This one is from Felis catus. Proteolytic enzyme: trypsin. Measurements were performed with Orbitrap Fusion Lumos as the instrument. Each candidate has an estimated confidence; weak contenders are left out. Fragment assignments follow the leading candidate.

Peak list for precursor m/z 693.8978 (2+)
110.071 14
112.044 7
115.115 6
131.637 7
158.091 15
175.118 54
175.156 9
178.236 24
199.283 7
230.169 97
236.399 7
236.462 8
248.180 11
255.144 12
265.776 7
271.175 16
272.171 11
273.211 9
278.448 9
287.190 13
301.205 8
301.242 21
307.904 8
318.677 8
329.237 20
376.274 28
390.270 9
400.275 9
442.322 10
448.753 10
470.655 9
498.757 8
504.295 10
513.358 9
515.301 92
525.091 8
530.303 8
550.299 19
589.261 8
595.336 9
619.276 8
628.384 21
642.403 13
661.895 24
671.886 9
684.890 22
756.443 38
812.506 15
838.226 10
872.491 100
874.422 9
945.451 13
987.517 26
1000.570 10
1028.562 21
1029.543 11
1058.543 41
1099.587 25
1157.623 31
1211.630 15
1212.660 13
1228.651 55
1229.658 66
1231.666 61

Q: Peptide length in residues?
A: Its length is 11 residues.

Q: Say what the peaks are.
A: 175.118 -> y1, 530.303 -> y5, 872.491 -> y8, 987.517 -> y9, 287.190 -> b1, 400.275 -> b2, 515.301 -> b3, 628.384 -> b4, 756.443 -> b5, 1028.562 -> b8, 1099.587 -> b9, 158.091 -> y1-NH3, 271.175 -> y2-NH3, 684.890 -> p-H2O++, 230.169 -> tag ion

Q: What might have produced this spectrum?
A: (+229.16)-GLDLQTGNALR (secure)

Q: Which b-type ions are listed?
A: b1, b2, b3, b4, b5, b8 and b9.

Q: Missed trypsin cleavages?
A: Zero.

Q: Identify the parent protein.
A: B3/B4 tRNA-binding domain-containing protein (LRRC47, A0ABI8AMI9), residues 345 to 355.

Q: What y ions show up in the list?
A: y1, y5, y8 and y9.